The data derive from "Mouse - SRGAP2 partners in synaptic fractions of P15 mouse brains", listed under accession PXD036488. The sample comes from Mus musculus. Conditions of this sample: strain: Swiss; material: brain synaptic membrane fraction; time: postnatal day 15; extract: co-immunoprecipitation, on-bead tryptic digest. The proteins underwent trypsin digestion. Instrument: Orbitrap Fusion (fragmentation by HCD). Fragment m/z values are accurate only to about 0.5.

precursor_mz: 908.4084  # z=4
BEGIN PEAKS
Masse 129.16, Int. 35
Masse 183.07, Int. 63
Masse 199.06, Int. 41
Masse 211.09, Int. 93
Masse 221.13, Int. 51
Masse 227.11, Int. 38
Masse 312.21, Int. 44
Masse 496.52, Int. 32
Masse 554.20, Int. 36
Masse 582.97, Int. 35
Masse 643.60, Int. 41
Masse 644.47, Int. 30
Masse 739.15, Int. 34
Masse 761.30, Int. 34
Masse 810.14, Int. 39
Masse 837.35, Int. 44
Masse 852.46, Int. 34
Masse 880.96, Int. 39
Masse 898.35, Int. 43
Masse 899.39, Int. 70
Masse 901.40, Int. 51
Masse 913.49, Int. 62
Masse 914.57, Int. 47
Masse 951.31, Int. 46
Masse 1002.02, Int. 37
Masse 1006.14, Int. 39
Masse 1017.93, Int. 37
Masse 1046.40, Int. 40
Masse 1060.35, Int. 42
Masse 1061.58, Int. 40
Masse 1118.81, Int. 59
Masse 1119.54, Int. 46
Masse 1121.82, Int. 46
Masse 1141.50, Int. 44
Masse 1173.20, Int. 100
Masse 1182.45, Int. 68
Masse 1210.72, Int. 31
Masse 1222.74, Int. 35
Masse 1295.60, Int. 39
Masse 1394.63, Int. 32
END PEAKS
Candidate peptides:
#1 KSDGVFSDTSSAIVPSTHMPDANPEFSSGEM(+15.99)QMK - doubtful, 30%
#2 KSDGVFSDTSSAIVPSTHMPDANPEFSSGEMQM(+15.99)K - doubtful, 25%
Ion assignments for the leading candidate: y1-H2O = 129.16, y6 = 739.15, y8 = 913.49, y9 = 1060.35, y20++ or b32+++ = 1118.81, b23++ = 1173.20, b12 = 1182.45, b13 = 1295.60, b14 = 1394.63